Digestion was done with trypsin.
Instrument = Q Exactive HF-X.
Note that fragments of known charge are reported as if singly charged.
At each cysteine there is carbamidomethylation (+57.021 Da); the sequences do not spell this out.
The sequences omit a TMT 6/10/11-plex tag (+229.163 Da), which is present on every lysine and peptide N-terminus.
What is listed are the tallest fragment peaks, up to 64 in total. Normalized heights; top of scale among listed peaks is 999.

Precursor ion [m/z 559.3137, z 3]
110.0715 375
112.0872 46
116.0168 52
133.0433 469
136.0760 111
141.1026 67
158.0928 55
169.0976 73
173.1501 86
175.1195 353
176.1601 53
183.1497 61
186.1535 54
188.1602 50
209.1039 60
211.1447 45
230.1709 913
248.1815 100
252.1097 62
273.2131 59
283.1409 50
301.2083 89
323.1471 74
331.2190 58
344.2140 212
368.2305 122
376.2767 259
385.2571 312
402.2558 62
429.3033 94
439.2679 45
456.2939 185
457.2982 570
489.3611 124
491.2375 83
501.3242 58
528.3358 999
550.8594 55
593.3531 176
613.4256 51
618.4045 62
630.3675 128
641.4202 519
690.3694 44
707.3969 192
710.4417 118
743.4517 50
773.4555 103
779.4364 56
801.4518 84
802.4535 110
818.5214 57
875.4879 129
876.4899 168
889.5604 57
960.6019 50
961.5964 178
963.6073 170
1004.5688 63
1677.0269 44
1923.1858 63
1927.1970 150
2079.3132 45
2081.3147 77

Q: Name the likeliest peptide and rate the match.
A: NLALCPANHAPLR
Conf.: very high
Other contenders: nothing close

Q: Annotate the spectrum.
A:
ion	m/z
immonium H	110.07
immonium R-NH3	112.09
immonium C(cam)	133.04
int PA-CO	141.10
y1-NH3	158.09
int PA	169.10
y1	175.12
int PL-CO	183.15
int HA	209.10
int PL	211.14
intact tag	230.17
int NH	252.11
int PAN	283.14
int ANH	323.15
b1	344.21
y3-NH3	368.23
y3	385.26
a2	429.30
y4-NH3	439.27
y4	456.29
b2	457.30
int PANHA	491.24
b3	528.34
y5	593.35
a4	613.43
b4	641.42
y6-NH3	690.37
y6	707.40
a5	773.46
b5	801.45
y8	875.49

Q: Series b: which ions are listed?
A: b1, b2, b3, b4 and b5.

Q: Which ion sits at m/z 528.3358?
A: m/z 528.3358 is due to b3, that is, the first 3 residues (NLA), charge 1+.

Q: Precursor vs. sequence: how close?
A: The calculated value is m/z 559.3136, and the resulting error is +0.1 ppm.

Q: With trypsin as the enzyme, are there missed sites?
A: None present.